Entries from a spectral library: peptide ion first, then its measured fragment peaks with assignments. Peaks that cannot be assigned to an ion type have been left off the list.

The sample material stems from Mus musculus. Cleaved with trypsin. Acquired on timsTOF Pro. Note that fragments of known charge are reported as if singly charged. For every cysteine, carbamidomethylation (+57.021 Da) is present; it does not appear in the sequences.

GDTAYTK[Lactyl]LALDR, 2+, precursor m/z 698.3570
1223.670 Th / 18 y10
1122.623 Th / 15 y9
1051.578 Th / 100 y8
993.489 Th / 8 b9
922.443 Th / 11 b8
888.512 Th / 90 y7
870.501 Th / 5 y7-H2O
809.374 Th / 11 b7
791.350 Th / 8 b7-H2O
787.464 Th / 10 y6
587.351 Th / 22 y5
561.816 Th / 8 y9++
508.209 Th / 12 b5
474.266 Th / 27 y4
465.235 Th / 5 internal YTK[Lactyl]
403.228 Th / 15 y3
345.134 Th / 5 b4
327.130 Th / 9 b4-H2O
290.148 Th / 13 y2
How sure: 0.90

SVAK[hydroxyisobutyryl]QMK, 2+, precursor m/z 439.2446
877.480 Th / 25 precursor
790.449 Th / 6 y6
731.375 Th / 2 b6
691.380 Th / 100 y5
620.342 Th / 12 y4
600.328 Th / 2 b5
472.277 Th / 1 b4
414.234 Th / 1 internal AK[hydroxyisobutyryl]Q
406.212 Th / 2 y3
How sure: 0.90

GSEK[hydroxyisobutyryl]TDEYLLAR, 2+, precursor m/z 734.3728
1467.744 Th / 70 precursor
1323.673 Th / 12 y10
1194.641 Th / 52 y9
1109.497 Th / 3 b9
1091.501 Th / 3 b9-H2O
980.505 Th / 100 y8
979.406 Th / 2 b8-NH3
962.490 Th / 5 y8-H2O
879.457 Th / 50 y7
833.352 Th / 5 b7
815.342 Th / 6 b7-H2O
764.434 Th / 22 y6
746.430 Th / 2 y6-H2O
704.314 Th / 4 b6
686.306 Th / 4 b6-H2O
653.340 Th / 4 y10-H2O++
635.387 Th / 31 y5
589.284 Th / 10 b5
571.275 Th / 2 b5-H2O
560.254 Th / 2 internal EK[hydroxyisobutyryl]TD
532.264 Th / 2 internal SEK[hydroxyisobutyryl]T
488.236 Th / 15 b4
472.326 Th / 19 y4
470.224 Th / 12 b4-H2O
359.242 Th / 15 y3
246.157 Th / 2 y2
How sure: 0.90